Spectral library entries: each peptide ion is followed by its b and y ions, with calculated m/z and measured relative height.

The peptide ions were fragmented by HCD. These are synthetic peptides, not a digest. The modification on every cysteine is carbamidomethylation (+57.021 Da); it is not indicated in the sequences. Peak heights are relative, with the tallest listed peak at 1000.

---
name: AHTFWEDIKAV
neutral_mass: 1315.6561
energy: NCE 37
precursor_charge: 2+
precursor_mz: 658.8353
peaks:
- {x: 209.103, relInt: 1000, assignment: "b2"}
- {x: 310.151, relInt: 320, assignment: "b3"}
- {x: 317.218, relInt: 200, assignment: "y3"}
- {x: 887.368, relInt: 190, assignment: "b7"}
- {x: 457.219, relInt: 80, assignment: "b4"}
- {x: 189.123, relInt: 70, assignment: "y2"}
- {x: 643.299, relInt: 60, assignment: "b5"}
- {x: 118.086, relInt: 50, assignment: "y1"}
- {x: 430.302, relInt: 50, assignment: "y4"}
- {x: 772.341, relInt: 50, assignment: "b6"}
- {x: 1000.452, relInt: 40, assignment: "b8"}
- {x: 545.329, relInt: 10, assignment: "y5"}
- {x: 564.777, relInt: 10, assignment: "b9^2"}
- {x: 860.451, relInt: 10, assignment: "y7"}
- {x: 1108.567, relInt: 10, assignment: "y9"}

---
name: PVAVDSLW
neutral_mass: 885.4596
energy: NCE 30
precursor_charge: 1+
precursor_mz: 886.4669
peaks:
- {x: 268.166, relInt: 1000, assignment: "b3"}
- {x: 482.261, relInt: 450, assignment: "b5"}
- {x: 197.128, relInt: 400, assignment: "b2"}
- {x: 367.234, relInt: 400, assignment: "b4"}
- {x: 569.293, relInt: 300, assignment: "b6"}
- {x: 682.377, relInt: 70, assignment: "b7"}
- {x: 205.097, relInt: 60, assignment: "y1"}

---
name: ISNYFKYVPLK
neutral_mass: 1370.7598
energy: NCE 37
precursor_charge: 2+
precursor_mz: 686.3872
peaks:
- {x: 357.250, relInt: 1000, assignment: "y3"}
- {x: 147.113, relInt: 450, assignment: "y1"}
- {x: 260.197, relInt: 210, assignment: "y2"}
- {x: 456.318, relInt: 140, assignment: "y4"}
- {x: 315.166, relInt: 130, assignment: "b3"}
- {x: 201.123, relInt: 120, assignment: "b2"}
- {x: 894.545, relInt: 120, assignment: "y7"}
- {x: 747.476, relInt: 110, assignment: "y6"}
- {x: 619.381, relInt: 100, assignment: "y5"}
- {x: 916.456, relInt: 90, assignment: "b7"}
- {x: 478.230, relInt: 70, assignment: "b4"}
- {x: 1015.525, relInt: 70, assignment: "b8"}
- {x: 625.298, relInt: 40, assignment: "b5"}
- {x: 629.845, relInt: 40, assignment: "y10^2"}
- {x: 529.308, relInt: 30, assignment: "y8^2"}
- {x: 1057.608, relInt: 30, assignment: "y8"}
- {x: 447.776, relInt: 20, assignment: "y7^2"}
- {x: 586.329, relInt: 20, assignment: "y9^2"}
- {x: 753.393, relInt: 20, assignment: "b6"}
- {x: 1171.651, relInt: 20, assignment: "y9"}
- {x: 1258.683, relInt: 20, assignment: "y10"}

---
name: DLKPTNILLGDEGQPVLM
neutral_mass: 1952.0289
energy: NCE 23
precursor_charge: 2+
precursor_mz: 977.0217
peaks:
- {x: 459.264, relInt: 1000, assignment: "y4"}
- {x: 845.954, relInt: 630, assignment: "b16^2"}
- {x: 902.496, relInt: 560, assignment: "b17^2"}
- {x: 1008.609, relInt: 310, assignment: "b9"}
- {x: 1494.780, relInt: 230, assignment: "b14"}
- {x: 945.435, relInt: 220, assignment: "y9"}
- {x: 263.142, relInt: 180, assignment: "y2"}
- {x: 895.525, relInt: 150, assignment: "b8"}
- {x: 782.441, relInt: 140, assignment: "b7"}
- {x: 796.420, relInt: 140, assignment: "b15^2"}
- {x: 1058.519, relInt: 130, assignment: "y10"}
- {x: 747.894, relInt: 120, assignment: "b14^2"}
- {x: 862.966, relInt: 100, assignment: "y16^2"}
- {x: 1171.603, relInt: 70, assignment: "y11"}
- {x: 357.213, relInt: 50, assignment: "b3"}
- {x: 773.386, relInt: 40, assignment: "y7"}
- {x: 1180.657, relInt: 40, assignment: "b11"}
- {x: 644.344, relInt: 30, assignment: "y6"}
- {x: 919.508, relInt: 30, assignment: "y17^2"}
- {x: 1065.630, relInt: 30, assignment: "b10"}
- {x: 1309.700, relInt: 30, assignment: "b12"}
- {x: 1596.830, relInt: 30, assignment: "y15"}
- {x: 555.314, relInt: 20, assignment: "b5"}
- {x: 587.322, relInt: 20, assignment: "y5"}
- {x: 669.357, relInt: 20, assignment: "b6"}
- {x: 1366.721, relInt: 20, assignment: "b13"}
- {x: 150.058, relInt: 10, assignment: "y1"}

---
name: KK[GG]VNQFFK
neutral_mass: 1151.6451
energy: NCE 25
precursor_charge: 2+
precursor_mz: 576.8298
peaks:
- {x: 1024.557, relInt: 1000, assignment: "y7"}
- {x: 859.478, relInt: 790, assignment: "b6"}
- {x: 1006.547, relInt: 740, assignment: "b7"}
- {x: 782.420, relInt: 660, assignment: "y6"}
- {x: 147.113, relInt: 640, assignment: "y1"}
- {x: 294.181, relInt: 560, assignment: "y2"}
- {x: 512.782, relInt: 410, assignment: "y7^2"}
- {x: 371.240, relInt: 290, assignment: "b2"}
- {x: 503.777, relInt: 290, assignment: "b7^2"}
- {x: 712.410, relInt: 290, assignment: "b5"}
- {x: 441.250, relInt: 270, assignment: "y3"}
- {x: 683.351, relInt: 200, assignment: "y5"}
- {x: 430.243, relInt: 140, assignment: "b6^2"}
- {x: 470.309, relInt: 110, assignment: "b3"}
- {x: 569.308, relInt: 110, assignment: "y4"}

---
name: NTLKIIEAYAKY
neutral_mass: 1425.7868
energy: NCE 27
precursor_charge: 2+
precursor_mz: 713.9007
peaks:
- {x: 310.176, relInt: 1000, assignment: "y2"}
- {x: 1117.625, relInt: 670, assignment: "b10"}
- {x: 216.098, relInt: 570, assignment: "b2"}
- {x: 970.524, relInt: 500, assignment: "y8"}
- {x: 570.361, relInt: 400, assignment: "b5"}
- {x: 857.440, relInt: 400, assignment: "y7"}
- {x: 883.525, relInt: 400, assignment: "b8"}
- {x: 1098.619, relInt: 400, assignment: "y9"}
- {x: 381.213, relInt: 360, assignment: "y3"}
- {x: 1046.588, relInt: 320, assignment: "b9"}
- {x: 329.182, relInt: 300, assignment: "b3"}
- {x: 606.355, relInt: 220, assignment: "y10^2"}
- {x: 615.314, relInt: 210, assignment: "y5"}
- {x: 683.445, relInt: 210, assignment: "b6"}
- {x: 744.356, relInt: 210, assignment: "y6"}
- {x: 812.488, relInt: 170, assignment: "b7"}
- {x: 544.277, relInt: 160, assignment: "y4"}
- {x: 1211.703, relInt: 150, assignment: "y10"}
- {x: 656.879, relInt: 140, assignment: "y11^2"}
- {x: 442.266, relInt: 130, assignment: "b8^2"}
- {x: 549.813, relInt: 120, assignment: "y9^2"}
- {x: 457.277, relInt: 100, assignment: "b4"}
- {x: 623.364, relInt: 90, assignment: "b11^2"}
- {x: 182.081, relInt: 60, assignment: "y1"}
- {x: 523.798, relInt: 60, assignment: "b9^2"}
- {x: 406.747, relInt: 30, assignment: "b7^2"}
- {x: 559.316, relInt: 20, assignment: "b10^2"}
- {x: 1245.720, relInt: 20, assignment: "b11"}